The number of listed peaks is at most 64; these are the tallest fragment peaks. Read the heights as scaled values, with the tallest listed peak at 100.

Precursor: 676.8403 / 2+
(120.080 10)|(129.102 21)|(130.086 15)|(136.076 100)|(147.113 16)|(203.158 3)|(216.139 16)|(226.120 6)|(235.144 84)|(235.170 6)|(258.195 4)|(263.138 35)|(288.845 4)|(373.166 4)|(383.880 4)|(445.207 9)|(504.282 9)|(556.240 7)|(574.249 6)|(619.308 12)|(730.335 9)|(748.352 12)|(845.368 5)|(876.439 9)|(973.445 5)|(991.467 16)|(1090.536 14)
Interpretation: VYVDKEN[Ammonia-loss]DLFK
Estimated confidence: moderate, 70%
Peaks accounted for: 120.08 (immonium F), 129.10 (y1-H2O+), 130.09 (y1-NH3+), 136.08 (immonium Y), 147.11 (y1+), 235.14 (a2+), 263.14 (b2+), 504.28 (y4-H2O+), 619.31 (y5+), 730.34 (y6-H2O+), 748.35 (y6+), 876.44 (y7+), 973.45 (y8-H2O+), 991.47 (y8+), 1090.54 (y9+)

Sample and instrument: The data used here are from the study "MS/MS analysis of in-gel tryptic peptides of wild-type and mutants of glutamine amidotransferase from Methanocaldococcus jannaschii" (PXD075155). Material from Methanocaldococcus jannaschii was analysed. Sample details: material: purified recombinant glutamine amidotransferase, in-gel tryptic peptides; genotype: D110N substitution. The proteins underwent trypsin digestion. Instrument of acquisition: Q Exactive HF.